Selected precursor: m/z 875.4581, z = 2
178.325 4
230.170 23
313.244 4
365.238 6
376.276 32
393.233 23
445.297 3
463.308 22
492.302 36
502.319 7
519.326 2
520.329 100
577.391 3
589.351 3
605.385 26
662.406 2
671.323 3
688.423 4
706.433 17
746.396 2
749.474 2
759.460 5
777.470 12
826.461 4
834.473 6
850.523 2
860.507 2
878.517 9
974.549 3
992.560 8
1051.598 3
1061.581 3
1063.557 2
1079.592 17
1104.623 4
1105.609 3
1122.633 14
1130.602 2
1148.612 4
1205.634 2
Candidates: {"(tmt)-YVITATNSC(triox)GSK(tmt)": "probable, 90%"}
Mods: a TMT 6/10/11-plex tag on the N-terminus, trioxidation on C9 and a TMT 6/10/11-plex tag on K12 | Molecular formula: C68[13C]8H126N16[15N]2O26S | Calculated mass: 1748.9020 Da | Precursor mass error: -0.2 ppm | Precursor neutral mass: 1748.902 Da | Residues whose order the peaks leave open: none
Annotation: 520.329 = y_3, 492.302 = b_2, 376.276 = y_1, 605.385 = b_3, 393.233 = b_1, 230.170 = whole tag, 463.308 = y_2, 706.433 = b_4, 1079.592 = b_8, 777.470 = b_5, 878.517 = b_6, 992.560 = b_7, 502.319 = y_3-H2O, 365.238 = a_1, 759.460 = b_5-H2O, 688.423 = b_4-H2O, 577.391 = a_3, 671.323 = y_4, 1061.581 = b_8-H2O, 445.297 = y_2-H2O, 974.549 = b_7-H2O, 1051.598 = a_8, 860.507 = b_6-H2O, 749.474 = a_5, 850.523 = a_6

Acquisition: The origin of the sample is Mus musculus. Peptides were generated by digestion with trypsin. Run on Orbitrap Fusion Lumos.